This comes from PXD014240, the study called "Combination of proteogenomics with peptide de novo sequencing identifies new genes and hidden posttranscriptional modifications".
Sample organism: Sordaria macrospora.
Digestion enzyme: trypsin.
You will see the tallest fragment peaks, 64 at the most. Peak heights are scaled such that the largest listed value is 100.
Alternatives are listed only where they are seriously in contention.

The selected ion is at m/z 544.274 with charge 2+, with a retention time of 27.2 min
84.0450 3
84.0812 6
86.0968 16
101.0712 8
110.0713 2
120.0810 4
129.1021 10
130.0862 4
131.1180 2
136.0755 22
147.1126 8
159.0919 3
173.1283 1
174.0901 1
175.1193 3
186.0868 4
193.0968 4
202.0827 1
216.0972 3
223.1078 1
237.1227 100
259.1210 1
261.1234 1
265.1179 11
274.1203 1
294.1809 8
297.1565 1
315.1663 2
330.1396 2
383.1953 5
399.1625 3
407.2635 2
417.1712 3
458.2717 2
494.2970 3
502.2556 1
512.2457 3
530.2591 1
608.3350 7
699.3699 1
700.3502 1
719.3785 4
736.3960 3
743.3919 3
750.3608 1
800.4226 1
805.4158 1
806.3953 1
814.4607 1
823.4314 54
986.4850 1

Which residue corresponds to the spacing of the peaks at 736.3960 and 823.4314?
Observed difference: 87.0354. Matching residue: serine (S). Residue mass: 87.0320.

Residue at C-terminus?
Lysine, K.

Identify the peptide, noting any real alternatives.
TYSQNSLFK
ID confidence: 99%

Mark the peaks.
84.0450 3 imm Q-NH3
84.0812 6 imm K-NH3
86.0968 16 imm L/I
101.0712 8 imm Q
110.0713 2 unknown
120.0810 4 imm F
129.1021 10 y1-H2O
130.0862 4 y1-NH3
131.1180 2 unknown
136.0755 22 imm Y
147.1126 8 y1
159.0919 3 unknown
173.1283 1 unknown
174.0901 1 unknown
175.1193 3 unknown
186.0868 4 unknown
193.0968 4 unknown
202.0827 1 internal NS
216.0972 3 internal SQ
223.1078 1 unknown
237.1227 100 a2
259.1210 1 unknown
261.1234 1 unknown
265.1179 11 b2
274.1203 1 unknown
294.1809 8 y2
297.1565 1 internal NSL-H2O
315.1663 2 internal NSL
330.1396 2 internal SQN
383.1953 5 unknown
399.1625 3 unknown
407.2635 2 y3
417.1712 3 internal SQNS
458.2717 2 unknown
494.2970 3 y4
502.2556 1 unknown
512.2457 3 unknown
530.2591 1 unknown
608.3350 7 y5
699.3699 1 unknown
700.3502 1 unknown
719.3785 4 y6-NH3
736.3960 3 y6
743.3919 3 unknown
750.3608 1 unknown
800.4226 1 unknown
805.4158 1 y7-H2O
806.3953 1 y7-NH3
814.4607 1 unknown
823.4314 54 y7
986.4850 1 y8

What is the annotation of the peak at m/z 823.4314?
The peak at m/z 823.4314 is y7: the last 7 residues (SQNSLFK), charge 1+.

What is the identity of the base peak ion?
The identity of the m/z 237.1227 peak is a2: the first 2 residues (TY), charge 1+, minus CO.